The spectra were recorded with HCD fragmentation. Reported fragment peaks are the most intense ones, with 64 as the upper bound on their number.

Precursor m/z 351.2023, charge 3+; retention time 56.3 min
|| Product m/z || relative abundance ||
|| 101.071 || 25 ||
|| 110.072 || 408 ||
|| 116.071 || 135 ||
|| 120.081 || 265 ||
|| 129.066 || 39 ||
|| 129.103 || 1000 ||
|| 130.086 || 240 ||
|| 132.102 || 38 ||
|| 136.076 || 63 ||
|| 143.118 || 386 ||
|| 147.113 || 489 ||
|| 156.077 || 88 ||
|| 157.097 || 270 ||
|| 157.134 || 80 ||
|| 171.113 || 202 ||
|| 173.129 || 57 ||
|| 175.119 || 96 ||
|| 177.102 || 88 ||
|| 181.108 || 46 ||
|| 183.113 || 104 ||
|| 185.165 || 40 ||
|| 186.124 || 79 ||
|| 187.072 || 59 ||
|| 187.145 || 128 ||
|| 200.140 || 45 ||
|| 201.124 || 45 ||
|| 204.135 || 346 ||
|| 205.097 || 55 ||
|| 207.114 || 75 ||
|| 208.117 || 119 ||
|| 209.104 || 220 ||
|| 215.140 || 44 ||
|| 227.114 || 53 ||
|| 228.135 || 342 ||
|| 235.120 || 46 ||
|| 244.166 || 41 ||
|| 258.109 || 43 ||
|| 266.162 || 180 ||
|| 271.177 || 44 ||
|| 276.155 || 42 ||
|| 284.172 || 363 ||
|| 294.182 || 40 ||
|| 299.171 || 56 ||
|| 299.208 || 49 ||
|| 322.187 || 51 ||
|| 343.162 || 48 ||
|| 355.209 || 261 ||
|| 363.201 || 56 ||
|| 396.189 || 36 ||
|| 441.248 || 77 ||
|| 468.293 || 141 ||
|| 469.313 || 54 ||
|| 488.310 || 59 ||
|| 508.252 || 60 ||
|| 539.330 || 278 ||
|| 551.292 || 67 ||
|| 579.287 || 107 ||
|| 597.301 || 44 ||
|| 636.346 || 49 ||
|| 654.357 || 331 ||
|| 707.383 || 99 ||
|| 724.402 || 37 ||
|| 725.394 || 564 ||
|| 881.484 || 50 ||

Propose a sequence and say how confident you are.
VAGVAN[Deamidated]ALAHK, 99%

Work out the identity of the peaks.
101.071 = int. AG-CO, 110.072 = Imm-H, 129.066 = int. AG, 129.103 = y1-H2O, 130.086 = y1-NH3, 143.118 = a2, 147.113 = y1, 157.097 = int. GV, 171.113 = b2, 181.108 = int. AH-CO, 187.072 = int. AN[Deamidated], 200.140 = a3, 209.104 = int. AH, 228.135 = b3, 258.109 = int. AN[Deamidated]A, 266.162 = y2-H2O, 284.172 = y2, 299.171 = int. AGVA, 322.187 = int. LAH, 343.162 = int. GVAN[Deamidated], 355.209 = y3, 363.201 = y7²⁺, 441.248 = y9²⁺, 468.293 = y4, 539.330 = y5, 654.357 = y6, 725.394 = y7, 881.484 = y9

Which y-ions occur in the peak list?
y1, y2, y3, y4, y5, y6, y7 and y9.

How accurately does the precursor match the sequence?
The theoretical m/z is 351.2013, which gives an error of +2.7 ppm.

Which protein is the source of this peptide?
Hemoglobin subunit delta (HBD, P02042), residues 135 to 145; the same sequence is also encoded elsewhere (other genes: 1).

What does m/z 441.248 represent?
The identity of the m/z 441.248 peak is y9²⁺: the last 9 residues (GVANALAHK), charge 2+.